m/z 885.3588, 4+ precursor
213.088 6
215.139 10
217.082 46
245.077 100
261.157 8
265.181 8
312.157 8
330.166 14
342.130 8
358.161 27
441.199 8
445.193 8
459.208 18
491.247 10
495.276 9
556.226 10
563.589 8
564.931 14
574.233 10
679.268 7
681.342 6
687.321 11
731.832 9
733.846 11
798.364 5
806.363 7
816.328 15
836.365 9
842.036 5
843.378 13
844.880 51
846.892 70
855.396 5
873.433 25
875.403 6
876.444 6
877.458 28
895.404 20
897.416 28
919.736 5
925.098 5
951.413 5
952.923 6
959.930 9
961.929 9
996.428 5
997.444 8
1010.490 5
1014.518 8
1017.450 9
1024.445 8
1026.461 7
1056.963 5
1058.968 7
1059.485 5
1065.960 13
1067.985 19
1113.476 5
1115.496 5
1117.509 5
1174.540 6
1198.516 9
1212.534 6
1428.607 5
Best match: DELTDLDQS[+79.9663]NVT[+79.9663]EETPEGEEHHPVADTENK
Confidence: confident
Other candidates: nothing close
PTMs: phosphorylation on S9 and phosphorylation on T12
Molecular formula: C138H214N38O67P2
Mass error: +2.2 ppm
Share of listed intensity explained: 55%
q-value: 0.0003
Protein match: Isoform 3 of SERPINE1 mRNA-binding protein 1 (SERBP1, Q8NC51-3)
Protein positions: 229-258
Species: Homo sapiens
Measured neutral mass: 3537.406 Da
Residues the ladder does not order: D1-E2, D7-T12, P16-E17, G18-H21, P23-D26, T27-E28, N29-K30
Peak identities: 215.139 [internal LT] | 217.082 [a2] | 245.077 [b2] | 261.157 [y2] | 330.166 [a3] | 358.161 [b3] | 441.199 [b4-H2O] | 445.193 [internal TDLD] | 459.208 [b4] | 491.247 [y4] | 556.226 [b5-H2O] | 563.589 [y15+++] | 574.233 [b5] | 679.268 [internal PEGEEH] | 687.321 [b6] | 731.832 [y13++] | 836.365 [y15-NH3++] | 844.880 [y15++] | 873.433 [y8] | 895.404 [y16++] | 951.413 [y17-NH3++] | 959.930 [y17++] | 1010.490 [y9] | 1024.445 [y18++] | 1065.960 [y19-H3PO4++] | 1113.476 [b10-H3PO4] | 1115.496 [y20-H3PO4++] | 1212.534 [b11-H3PO4]

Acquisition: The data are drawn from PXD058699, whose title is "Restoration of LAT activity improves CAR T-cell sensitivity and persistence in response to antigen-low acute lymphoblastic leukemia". The sample derives from Homo sapiens. Sample details: strain: Jurkat (CD22BBz CAR clone) co-incubated with NALM6; material: cells; time: 15 min co-incubation; extract: phosphopeptides (TiO2 and Fe-NTA enrichment); fraction: high pH fraction 6. Proteins were subjected to digestion with trypsin. Mass spectrometer: Q Exactive HF-X. Fragmentation method: HCD.